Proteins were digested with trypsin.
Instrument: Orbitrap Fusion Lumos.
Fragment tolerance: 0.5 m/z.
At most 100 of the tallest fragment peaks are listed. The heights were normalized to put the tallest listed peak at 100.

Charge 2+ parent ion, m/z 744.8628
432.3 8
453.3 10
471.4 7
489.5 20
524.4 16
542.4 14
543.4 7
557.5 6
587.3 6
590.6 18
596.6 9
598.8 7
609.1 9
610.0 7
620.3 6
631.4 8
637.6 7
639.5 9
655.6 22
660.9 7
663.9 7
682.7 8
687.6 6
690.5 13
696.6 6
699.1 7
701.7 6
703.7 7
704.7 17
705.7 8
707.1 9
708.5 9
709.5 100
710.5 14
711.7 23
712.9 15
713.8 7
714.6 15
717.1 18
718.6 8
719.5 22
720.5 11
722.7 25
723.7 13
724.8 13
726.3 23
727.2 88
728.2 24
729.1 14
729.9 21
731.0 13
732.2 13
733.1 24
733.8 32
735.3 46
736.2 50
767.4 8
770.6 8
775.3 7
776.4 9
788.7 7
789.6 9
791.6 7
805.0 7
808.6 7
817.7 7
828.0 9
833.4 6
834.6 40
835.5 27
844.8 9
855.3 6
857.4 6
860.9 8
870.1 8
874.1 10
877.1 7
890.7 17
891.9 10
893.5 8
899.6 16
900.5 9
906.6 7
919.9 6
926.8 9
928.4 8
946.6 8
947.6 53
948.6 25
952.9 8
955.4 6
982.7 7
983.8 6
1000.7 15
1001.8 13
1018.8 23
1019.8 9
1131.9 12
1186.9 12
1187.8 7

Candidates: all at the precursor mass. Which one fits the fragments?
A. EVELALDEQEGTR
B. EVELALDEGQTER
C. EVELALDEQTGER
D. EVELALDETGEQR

D, which is EVELALDETGEQR. b and y ions matched: 11 for A, 11 for B, 11 for C and 15 for D.

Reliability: 99%
Peaks accounted for: y8 at 947.6; parent-H2O++ at 736.2; y7 at 834.6; y7 iso1 at 835.5; y8 iso1 at 948.6; y6 at 719.5; b6 at 655.6; y4 at 489.5; y5 at 590.6; b8 at 899.6; b5-H2O at 524.4; b9 at 1000.7; b5 at 542.4; y10 at 1131.9; y6 iso1 at 720.5; b8 iso1 at 900.5; y3 at 432.3; b7 at 770.6; b9-H2O at 982.7; b6-H2O at 637.6; b5 iso1 at 543.4